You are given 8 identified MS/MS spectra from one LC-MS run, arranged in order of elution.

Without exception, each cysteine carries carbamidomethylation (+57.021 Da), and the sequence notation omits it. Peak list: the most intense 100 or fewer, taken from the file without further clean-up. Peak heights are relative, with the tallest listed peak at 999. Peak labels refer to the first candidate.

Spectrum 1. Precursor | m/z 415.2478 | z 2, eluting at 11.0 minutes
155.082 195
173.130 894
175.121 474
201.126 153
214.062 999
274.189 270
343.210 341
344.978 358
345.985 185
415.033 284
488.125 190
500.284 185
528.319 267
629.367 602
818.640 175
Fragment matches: 175.121 y1, 343.210 y3, 528.319 y5, 629.367 y6, 201.126 b2, 173.130 a2
First choice: SLTGKPAR (near certain)

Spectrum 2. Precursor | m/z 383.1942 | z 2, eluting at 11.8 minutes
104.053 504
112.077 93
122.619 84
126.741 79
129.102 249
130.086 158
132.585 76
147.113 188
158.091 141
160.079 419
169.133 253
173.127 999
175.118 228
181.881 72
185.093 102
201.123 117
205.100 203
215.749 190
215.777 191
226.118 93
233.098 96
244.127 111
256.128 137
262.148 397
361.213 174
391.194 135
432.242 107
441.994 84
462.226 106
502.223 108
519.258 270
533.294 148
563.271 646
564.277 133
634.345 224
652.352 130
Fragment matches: 147.113 y1, 361.213 y3, 432.242 y4, 533.294 y5, 634.345 y6, 233.098 b2, 129.102 y1-H2O, 130.086 y1-NH3, 244.127 y2-H2O, 205.100 a2, 104.053 Imm-M
First choice: MTTAVDK (near certain)

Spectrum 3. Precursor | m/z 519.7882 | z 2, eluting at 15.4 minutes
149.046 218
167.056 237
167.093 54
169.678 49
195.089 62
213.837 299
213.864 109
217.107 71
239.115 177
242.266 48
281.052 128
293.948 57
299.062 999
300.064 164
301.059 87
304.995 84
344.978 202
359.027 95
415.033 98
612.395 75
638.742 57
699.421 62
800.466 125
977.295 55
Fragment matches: 612.395 y5, 699.421 y6, 800.466 y7, 239.115 b2
First choice: THTSPVQIR (very likely)

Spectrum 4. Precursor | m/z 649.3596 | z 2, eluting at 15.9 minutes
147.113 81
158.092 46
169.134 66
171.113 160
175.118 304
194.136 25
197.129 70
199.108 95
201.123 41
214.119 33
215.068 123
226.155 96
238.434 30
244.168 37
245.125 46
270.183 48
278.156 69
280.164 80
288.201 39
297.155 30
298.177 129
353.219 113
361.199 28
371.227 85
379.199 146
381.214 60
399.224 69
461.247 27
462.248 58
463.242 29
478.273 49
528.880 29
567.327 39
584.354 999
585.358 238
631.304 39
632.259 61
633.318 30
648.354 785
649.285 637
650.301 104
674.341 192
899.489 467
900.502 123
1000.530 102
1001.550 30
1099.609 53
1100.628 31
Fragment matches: 175.118 y1, 674.341 y6, 899.489 y8, 1000.530 y9, 1099.609 y10, 199.108 b2, 298.177 b3, 399.224 b4, 158.092 y1-NH3, 280.164 b3-H2O, 381.214 b4-H2O, 478.273 b5-H2O, 171.113 a2, 270.183 a3, 371.227 a4, 169.134 int PV-CO, 197.129 int PV, 201.123 int VT, 226.155 int PK
First choice: TPVTPKPVTSDR (very likely)

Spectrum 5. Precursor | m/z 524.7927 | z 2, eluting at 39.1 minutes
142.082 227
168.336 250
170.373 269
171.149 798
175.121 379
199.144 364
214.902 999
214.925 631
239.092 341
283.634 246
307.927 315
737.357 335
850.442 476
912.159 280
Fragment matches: 175.121 y1, 737.357 y7, 850.442 y8, 199.144 b2, 171.149 a2
First choice: VVLGAADTFR (very likely)

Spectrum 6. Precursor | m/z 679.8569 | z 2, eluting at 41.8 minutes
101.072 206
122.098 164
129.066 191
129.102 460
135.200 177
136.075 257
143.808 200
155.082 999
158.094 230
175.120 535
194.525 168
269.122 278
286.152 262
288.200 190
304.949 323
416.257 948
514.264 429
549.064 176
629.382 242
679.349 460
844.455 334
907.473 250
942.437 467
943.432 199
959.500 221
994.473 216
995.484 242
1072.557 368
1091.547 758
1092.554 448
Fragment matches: 175.120 y1, 288.200 y2, 629.382 y6, 907.473 y8, 1091.547 y10, 155.082 b2, 158.094 y1-NH3, 101.072 Imm-Q, 136.075 Imm-Y, 1092.554 y10 13C
First choice: GPIPSYDAAQALR (very likely)

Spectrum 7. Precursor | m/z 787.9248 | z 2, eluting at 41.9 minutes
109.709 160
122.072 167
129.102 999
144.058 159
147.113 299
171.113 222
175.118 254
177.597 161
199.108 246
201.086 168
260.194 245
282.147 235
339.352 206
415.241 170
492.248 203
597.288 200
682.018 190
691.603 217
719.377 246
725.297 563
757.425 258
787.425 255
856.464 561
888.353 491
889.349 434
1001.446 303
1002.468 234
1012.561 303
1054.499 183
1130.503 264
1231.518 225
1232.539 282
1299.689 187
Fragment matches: 147.113 y1, 260.194 y2, 856.464 y8, 1012.561 y10, 1299.689 y13, 492.248 b4, 719.377 b7, 129.102 y1-H2O, 597.288 int PIVGDD
First choice: KFTDAGVPIVGDDIK (very likely)

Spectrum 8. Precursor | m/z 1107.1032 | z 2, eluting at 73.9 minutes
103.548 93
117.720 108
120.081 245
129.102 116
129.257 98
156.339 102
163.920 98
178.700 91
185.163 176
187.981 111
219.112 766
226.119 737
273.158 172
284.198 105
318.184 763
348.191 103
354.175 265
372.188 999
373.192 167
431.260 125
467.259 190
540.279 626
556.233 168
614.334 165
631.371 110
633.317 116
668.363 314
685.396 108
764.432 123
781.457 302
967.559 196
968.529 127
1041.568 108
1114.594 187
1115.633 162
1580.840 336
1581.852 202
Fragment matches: 372.188 y3, 540.279 y5, 668.363 y6, 781.457 y7, 967.559 y9, 219.112 b2, 318.184 b3, 431.260 b4, 633.317 b6, 354.175 y3-H2O, 764.432 y7-NH3, 226.119 int PQ, 284.198 int AVL, 348.191 int IFS, 467.259 int PQGAI, 614.334 int PQGAIF, 120.081 Imm-F, 373.192 y3 13C
First choice: FAVLSDPQGAIFSVLKPAPQQ (very likely)

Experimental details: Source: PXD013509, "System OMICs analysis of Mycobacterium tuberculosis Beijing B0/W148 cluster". Taxon: Mycobacterium tuberculosis. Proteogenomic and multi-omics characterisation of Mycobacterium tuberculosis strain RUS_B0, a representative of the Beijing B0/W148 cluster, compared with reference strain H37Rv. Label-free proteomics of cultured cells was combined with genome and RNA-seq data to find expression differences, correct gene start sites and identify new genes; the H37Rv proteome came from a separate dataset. The sample: material: cells; medium: Middlebrook 7H9 with OADC; extract: whole-cell lysate, in-gel trypsin digest. Digestion was done with trypsin. What were the spectra measured on? Q Exactive.